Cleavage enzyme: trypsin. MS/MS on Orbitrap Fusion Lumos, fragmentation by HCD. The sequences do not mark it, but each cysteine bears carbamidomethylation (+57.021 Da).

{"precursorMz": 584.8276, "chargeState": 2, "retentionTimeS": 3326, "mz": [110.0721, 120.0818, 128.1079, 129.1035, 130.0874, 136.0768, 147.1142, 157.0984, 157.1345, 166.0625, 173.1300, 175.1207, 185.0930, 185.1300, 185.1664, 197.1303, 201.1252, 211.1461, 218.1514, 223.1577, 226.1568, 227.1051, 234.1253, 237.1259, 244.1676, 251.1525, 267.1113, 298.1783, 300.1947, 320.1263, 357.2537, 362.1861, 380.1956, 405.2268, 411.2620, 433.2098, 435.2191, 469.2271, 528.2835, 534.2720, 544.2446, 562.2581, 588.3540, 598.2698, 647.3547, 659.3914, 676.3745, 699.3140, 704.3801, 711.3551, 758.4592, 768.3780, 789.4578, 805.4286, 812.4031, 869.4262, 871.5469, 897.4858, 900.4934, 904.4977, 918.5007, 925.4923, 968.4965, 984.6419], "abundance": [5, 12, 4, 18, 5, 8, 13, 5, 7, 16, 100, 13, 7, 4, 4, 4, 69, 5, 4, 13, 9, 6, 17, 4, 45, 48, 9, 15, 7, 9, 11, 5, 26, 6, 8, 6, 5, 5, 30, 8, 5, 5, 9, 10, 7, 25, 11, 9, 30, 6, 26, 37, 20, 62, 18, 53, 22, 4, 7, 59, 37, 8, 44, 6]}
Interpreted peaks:
m/z 147.1142: y(1)
m/z 244.1676: y(2)
m/z 357.2537: y(3)
m/z 676.3745: y(6)
m/z 789.4578: y(7)
m/z 918.5007: y(8)
m/z 528.2835: y(9)++
m/z 251.1525: b(2)
m/z 380.1956: b(3)
m/z 812.4031: b(7)
m/z 925.4923: b(8)
m/z 129.1035: y(1)-H2O
m/z 130.0874: y(1)-NH3
m/z 226.1568: y(2)-H2O
m/z 900.4934: y(8)-H2O
m/z 362.1861: b(3)-H2O
m/z 223.1577: a(2)
m/z 897.4858: a(8)
m/z 320.1263: int(GFD)
m/z 433.2098: int(LGFD)
m/z 110.0721: imm(H)
m/z 120.0818: imm(F)
Ranking:
1) LHELGFDLPK: 0.99
Elemental formula: C55H85N13O15; Mass error: +10.1 ppm; Intensity explained: 32%; Bond coverage: 7 of 9